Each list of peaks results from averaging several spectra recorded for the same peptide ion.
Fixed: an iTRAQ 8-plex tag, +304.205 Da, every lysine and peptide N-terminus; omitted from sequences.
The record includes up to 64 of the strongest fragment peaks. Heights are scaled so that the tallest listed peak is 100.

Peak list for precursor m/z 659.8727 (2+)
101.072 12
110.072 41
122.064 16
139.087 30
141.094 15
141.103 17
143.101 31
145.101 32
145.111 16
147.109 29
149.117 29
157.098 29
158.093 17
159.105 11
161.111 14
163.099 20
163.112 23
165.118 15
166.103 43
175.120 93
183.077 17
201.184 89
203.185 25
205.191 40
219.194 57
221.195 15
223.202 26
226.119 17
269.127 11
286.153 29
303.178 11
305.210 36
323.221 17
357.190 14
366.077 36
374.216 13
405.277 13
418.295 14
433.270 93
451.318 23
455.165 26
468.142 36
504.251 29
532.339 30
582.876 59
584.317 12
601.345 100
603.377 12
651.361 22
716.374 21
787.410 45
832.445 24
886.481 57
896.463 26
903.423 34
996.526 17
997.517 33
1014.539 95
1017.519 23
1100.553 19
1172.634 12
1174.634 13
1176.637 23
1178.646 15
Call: QVADNLAQR (secure)
Modifications: only the fixed ones
Molecular formula: C48[13C]7H95N18[15N]O18
Theoretical neutral mass: 1317.7308 Da
Cleavages seen: 8 of 8
Protein's organism: Escherichia coli
Order not shown by the fragments: none
Fragment ions:
101.072 12 immonium Q
110.072 41 ?
122.064 16 ?
139.087 30 ?
141.094 15 ?
141.103 17 ?
143.101 31 ?
145.101 32 ?
145.111 16 ?
147.109 29 ?
149.117 29 ?
157.098 29 ?
158.093 17 y1-NH3+
159.105 11 ?
161.111 14 ?
163.099 20 ?
163.112 23 ?
165.118 15 ?
166.103 43 ?
175.120 93 y1+
183.077 17 ?
201.184 89 ?
203.185 25 ?
205.191 40 ?
219.194 57 ?
221.195 15 ?
223.202 26 ?
226.119 17 ?
269.127 11 ?
286.153 29 y2-NH3+
303.178 11 y2+
305.210 36 whole tag
323.221 17 ?
357.190 14 y3-NH3+
366.077 36 ?
374.216 13 y3+
405.277 13 a1+
418.295 14 ?
433.270 93 b1+
451.318 23 ?
455.165 26 ?
468.142 36 ?
504.251 29 ?
532.339 30 b2+
582.876 59 ?
584.317 12 y5-NH3+
601.345 100 y5+
603.377 12 b3+
651.361 22 parent-NH3++
716.374 21 y6+
787.410 45 y7+
832.445 24 b5+
886.481 57 y8+
896.463 26 ?
903.423 34 ?
996.526 17 ?
997.517 33 ?
1014.539 95 ?
1017.519 23 ?
1100.553 19 ?
1172.634 12 ?
1174.634 13 ?
1176.637 23 ?
1178.646 15 ?

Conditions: Species of origin: Escherichia coli. Fragmentation used: HCD.